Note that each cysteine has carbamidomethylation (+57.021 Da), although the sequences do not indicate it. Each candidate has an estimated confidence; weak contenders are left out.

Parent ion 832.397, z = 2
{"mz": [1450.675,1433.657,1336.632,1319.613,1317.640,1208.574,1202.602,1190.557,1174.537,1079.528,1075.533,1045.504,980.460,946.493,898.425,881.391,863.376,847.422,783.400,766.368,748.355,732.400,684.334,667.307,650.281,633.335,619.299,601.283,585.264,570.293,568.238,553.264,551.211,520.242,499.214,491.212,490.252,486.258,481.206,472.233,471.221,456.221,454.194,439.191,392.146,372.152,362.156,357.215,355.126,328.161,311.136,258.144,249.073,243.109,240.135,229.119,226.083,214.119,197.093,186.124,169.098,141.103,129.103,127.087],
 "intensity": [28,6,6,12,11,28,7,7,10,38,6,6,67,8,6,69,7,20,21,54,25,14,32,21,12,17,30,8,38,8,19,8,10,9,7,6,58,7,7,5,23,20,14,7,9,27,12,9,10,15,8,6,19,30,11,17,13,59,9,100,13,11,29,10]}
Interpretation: NVNQEVVDFEKLDD (confidence 99%)
Modifications: none | Monoisotopic mass: 1662.7737 Da | Bond coverage: 11 of 13 | Protein: Protein HTATIP2 (HTATIP2, Q9BUP3) | Location: 64-77 | Observed mass: 1662.779 Da
Explained peaks: 186.124 a2, 197.093 b2-NH3, 214.119 b2, 229.119 int. EV, 240.135 int. EK-H2O, 243.109 int. NQ, 249.073 y2, 258.144 int. EK, 311.136 b3-NH3, 328.161 b3, 357.215 int. KLD, 362.156 y3, 372.152 int. NQE, 392.146 int. DFE, 439.191 b4-NH3, 456.221 b4, 471.221 int. VNQE, 486.258 int. EKLD, 490.252 y4, 491.212 int. VDFE, 520.242 int. DFEK, 568.238 b5-NH3, 585.264 b5, 601.283 y5-H2O, 619.299 y5, 667.307 b6-NH3, 684.334 b6, 748.355 y6-H2O, 766.368 y6, 783.400 b7, 863.376 y7-H2O, 881.391 y7, 898.425 b8, 980.460 y8, 1045.504 b9, 1079.528 y9, 1174.537 b10, 1190.557 y10-H2O, 1208.574 y10, 1319.613 y11-NH3, 1336.632 y11, 1433.657 y12-NH3, 1450.675 y12

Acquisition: Sample species: Homo sapiens. MS2 fragmentation method: HCD.